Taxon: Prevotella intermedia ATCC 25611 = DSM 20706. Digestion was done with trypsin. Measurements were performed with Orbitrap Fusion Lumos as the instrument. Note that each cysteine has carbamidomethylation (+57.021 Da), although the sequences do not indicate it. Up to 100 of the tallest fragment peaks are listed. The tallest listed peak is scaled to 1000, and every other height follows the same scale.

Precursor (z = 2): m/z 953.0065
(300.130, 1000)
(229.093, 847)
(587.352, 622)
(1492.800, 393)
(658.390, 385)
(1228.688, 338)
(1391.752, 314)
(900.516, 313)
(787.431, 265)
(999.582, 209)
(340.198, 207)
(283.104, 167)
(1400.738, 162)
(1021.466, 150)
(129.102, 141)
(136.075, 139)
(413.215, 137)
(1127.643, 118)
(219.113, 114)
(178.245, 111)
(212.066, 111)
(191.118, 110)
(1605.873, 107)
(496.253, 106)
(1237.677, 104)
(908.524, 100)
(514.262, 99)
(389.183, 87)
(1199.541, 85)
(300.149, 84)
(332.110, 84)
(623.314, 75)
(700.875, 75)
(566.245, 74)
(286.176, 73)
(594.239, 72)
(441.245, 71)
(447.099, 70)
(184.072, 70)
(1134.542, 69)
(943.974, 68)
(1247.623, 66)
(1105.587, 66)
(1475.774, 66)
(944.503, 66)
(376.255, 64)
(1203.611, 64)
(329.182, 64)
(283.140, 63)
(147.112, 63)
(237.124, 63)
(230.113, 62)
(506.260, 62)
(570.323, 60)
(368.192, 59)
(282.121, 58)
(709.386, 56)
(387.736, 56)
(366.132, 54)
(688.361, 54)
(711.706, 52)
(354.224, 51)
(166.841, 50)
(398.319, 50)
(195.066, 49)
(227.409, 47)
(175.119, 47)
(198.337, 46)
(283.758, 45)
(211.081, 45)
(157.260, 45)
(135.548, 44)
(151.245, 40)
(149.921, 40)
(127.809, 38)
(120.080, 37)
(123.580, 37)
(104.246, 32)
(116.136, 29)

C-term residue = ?
Lysine, symbol K.

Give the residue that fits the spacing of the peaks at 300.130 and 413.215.
The gap is 113.085, which matches leucine or isoleucine (L/I), residue mass 113.084.

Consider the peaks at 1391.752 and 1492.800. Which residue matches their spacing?
The peaks are 101.048 apart, matching threonine (T) with residue mass 101.048.

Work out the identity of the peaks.
147.112 is y1, 376.255 is y3, 587.352 is y5, 658.390 is y6, 787.431 is y7, 900.516 is y8, 999.582 is y9, 1127.643 is y10, 1228.688 is y11, 1391.752 is y12, 1492.800 is y13, 1605.873 is y14, 229.093 is b2, 300.130 is b3, 413.215 is b4, 514.262 is b5, 1247.623 is b11, 129.102 is y1-H2O, 570.323 is y5-NH3, 1475.774 is y13-NH3, 211.081 is b2-H2O, 212.066 is b2-NH3, 282.121 is b3-H2O, 283.104 is b3-NH3, 496.253 is b5-H2O, 944.503 is prec-NH3^2, 230.113 is internal-TQ, 283.140 is internal-APN, 286.176 is internal-ALT, 329.182 is internal-TQV, 340.198 is internal-PNK, 441.245 is internal-PNKT, 136.075 is Y immonium

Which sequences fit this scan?
NNALTYTQVIEAPNKTK - 99%
Likely also present: AFSTVYTIDKATGKFEK, 2+, precursor 953.50. Ions: 219.113 is b2, 506.260 is b5, 709.386 is y6, 908.524 is y8, 1237.677 is y11, 1400.738 is y12